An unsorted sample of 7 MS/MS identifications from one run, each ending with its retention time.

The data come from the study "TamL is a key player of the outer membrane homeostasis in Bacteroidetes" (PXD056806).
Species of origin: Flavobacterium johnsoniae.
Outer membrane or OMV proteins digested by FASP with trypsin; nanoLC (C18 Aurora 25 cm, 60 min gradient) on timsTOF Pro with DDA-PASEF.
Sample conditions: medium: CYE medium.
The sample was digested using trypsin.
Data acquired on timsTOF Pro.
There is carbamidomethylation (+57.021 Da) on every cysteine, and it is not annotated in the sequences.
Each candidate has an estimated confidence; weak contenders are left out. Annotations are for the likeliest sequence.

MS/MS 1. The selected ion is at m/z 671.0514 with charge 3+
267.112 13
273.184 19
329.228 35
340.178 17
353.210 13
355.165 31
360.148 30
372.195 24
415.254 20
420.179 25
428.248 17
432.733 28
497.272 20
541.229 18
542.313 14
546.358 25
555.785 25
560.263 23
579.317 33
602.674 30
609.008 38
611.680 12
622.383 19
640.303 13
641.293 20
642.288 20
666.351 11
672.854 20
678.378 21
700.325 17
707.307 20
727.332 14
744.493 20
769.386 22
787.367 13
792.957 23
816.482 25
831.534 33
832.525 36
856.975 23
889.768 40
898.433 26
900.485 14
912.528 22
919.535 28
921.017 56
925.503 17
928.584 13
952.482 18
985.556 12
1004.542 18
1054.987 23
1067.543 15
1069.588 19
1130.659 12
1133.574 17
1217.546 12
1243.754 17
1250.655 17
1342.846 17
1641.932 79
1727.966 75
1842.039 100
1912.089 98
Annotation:
428.248 b5
546.358 y5
622.383 y12^2
744.493 y7
831.534 y8
921.017 y18^2
1067.543 b11
1130.659 y11
1243.754 y12
1727.966 y17
1912.089 y19
Putative peptide: VALSGNEPLEGISVVLKGTK (confident, 99%)
RT: 74.5 min

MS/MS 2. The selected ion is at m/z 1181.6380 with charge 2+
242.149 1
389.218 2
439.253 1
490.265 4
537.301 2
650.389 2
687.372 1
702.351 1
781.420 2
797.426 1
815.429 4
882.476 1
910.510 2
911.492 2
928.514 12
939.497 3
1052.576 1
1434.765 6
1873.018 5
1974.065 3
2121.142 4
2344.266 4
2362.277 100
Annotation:
242.149 b2
389.218 b3
439.253 internal-PDLL
490.265 b4
537.301 y4
650.389 y5
702.351 b6
781.420 y6
797.426 b7-18
815.429 b7
882.476 y7
910.510 b8-18
911.492 b8-17
928.514 b8
939.497 y8
1052.576 y9
1434.765 y13
1873.018 y17
1974.065 y18
2121.142 y19
2362.277 precursor
Putative peptide: IQFTPDLLPADVIGTMIYNIK (confident, 99%)
RT: 85.5 min

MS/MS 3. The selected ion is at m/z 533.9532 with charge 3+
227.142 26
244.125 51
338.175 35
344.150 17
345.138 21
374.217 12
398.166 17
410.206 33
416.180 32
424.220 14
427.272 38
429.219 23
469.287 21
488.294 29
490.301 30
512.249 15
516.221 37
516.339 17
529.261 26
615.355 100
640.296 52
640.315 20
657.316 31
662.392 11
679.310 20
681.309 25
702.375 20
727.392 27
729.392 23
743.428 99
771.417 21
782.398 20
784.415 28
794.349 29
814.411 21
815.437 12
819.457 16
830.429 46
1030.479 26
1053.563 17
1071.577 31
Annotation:
345.138 b3
374.217 y3
398.166 b4-18
416.180 b4
469.287 y4-18
529.261 b5
615.355 y5
640.296 b6-17
657.316 b6
743.428 y6
1053.563 y9-18
1071.577 y9
Putative peptide: SQEAIQLSQQLAQR (confident, 99%)
RT: 50.4 min

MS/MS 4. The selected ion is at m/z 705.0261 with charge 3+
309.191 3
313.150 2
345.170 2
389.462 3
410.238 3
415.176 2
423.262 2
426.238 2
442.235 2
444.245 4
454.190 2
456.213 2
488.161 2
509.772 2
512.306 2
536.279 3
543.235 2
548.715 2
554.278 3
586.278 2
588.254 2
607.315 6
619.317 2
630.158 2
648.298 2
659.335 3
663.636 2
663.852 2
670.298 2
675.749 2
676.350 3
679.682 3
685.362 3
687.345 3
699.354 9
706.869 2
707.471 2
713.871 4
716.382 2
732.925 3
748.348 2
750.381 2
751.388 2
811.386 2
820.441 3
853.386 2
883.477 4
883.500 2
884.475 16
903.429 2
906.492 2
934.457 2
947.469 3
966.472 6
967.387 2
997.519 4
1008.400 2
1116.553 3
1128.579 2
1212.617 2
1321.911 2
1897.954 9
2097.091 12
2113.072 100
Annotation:
345.170 b3
442.235 y7^2
456.213 b4-18
536.279 y4
554.278 y9-18^2
588.254 b5
670.298 b6-17
699.354 precursor-17^3
713.871 y12^2
820.441 y14^2
883.477 y7
997.519 y8
1116.553 b10
1212.617 y10
1897.954 y16
2113.072 precursor
Putative peptide: SKEENVTLSQNPHLDFVR (confident, 99%)
RT: 51.0 min

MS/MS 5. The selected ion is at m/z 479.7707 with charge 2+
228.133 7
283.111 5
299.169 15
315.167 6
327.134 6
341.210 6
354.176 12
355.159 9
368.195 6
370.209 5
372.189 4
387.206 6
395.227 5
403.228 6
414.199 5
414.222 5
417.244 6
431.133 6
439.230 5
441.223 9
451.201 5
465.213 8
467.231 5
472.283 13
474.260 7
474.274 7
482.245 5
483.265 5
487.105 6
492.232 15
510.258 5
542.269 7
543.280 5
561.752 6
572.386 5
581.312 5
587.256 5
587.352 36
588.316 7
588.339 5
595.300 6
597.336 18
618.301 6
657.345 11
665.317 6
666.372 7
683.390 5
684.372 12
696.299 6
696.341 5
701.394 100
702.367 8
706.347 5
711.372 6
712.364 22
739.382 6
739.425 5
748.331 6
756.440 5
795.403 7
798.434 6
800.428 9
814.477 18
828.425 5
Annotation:
299.169 internal-NLA
315.167 internal-SIN
354.176 b4-18
355.159 b4-17
370.209 internal-LANA
372.189 b4
403.228 y4
474.274 y5
587.352 y6
684.372 y7-17
701.394 y7
795.403 b9-17
814.477 y8
Putative peptide: GSINLANAAK (confident, 99%)
RT: 25.9 min

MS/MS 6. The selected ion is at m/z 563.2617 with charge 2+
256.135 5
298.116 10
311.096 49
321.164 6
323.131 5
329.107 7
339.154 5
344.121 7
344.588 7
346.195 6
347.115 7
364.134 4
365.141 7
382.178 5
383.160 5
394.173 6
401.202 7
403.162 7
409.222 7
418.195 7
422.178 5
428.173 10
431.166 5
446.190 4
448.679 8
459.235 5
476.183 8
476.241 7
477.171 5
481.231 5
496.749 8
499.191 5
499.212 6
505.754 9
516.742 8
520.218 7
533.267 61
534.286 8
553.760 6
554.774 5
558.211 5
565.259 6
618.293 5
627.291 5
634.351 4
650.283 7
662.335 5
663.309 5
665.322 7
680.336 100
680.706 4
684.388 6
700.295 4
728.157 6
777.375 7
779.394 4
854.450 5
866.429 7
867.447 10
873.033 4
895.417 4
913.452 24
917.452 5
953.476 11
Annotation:
329.107 b4-18
347.115 b4
418.195 a5
428.173 b5-18
446.190 b5
476.241 y4
496.749 y10-18^2
505.754 y10^2
533.267 y5
650.283 b7
662.335 y6-18
663.309 y6-17
680.336 y6
779.394 y7
866.429 y8
953.476 y9
Putative peptide: DGSSVFGTNNK (confident, 99%)
RT: 20.0 min

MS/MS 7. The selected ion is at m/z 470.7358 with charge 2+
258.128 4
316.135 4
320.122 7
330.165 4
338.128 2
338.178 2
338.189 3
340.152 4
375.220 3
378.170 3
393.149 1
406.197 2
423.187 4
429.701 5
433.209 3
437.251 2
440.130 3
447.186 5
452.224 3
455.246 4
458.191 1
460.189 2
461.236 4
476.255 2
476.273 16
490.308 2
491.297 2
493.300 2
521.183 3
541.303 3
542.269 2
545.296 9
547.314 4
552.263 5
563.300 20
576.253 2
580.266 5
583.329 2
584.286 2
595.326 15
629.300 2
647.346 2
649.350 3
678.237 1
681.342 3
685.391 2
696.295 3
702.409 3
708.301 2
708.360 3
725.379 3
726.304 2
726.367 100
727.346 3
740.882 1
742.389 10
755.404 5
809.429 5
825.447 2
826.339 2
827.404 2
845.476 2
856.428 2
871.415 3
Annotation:
330.165 internal-SLE
378.170 b3
447.186 b4-18
476.273 y4
545.296 y5-18
563.300 y5
708.360 y6-18
726.367 y6
825.447 y7
Putative peptide: DVYSSLEK (confident, 99%)
RT: 30.3 min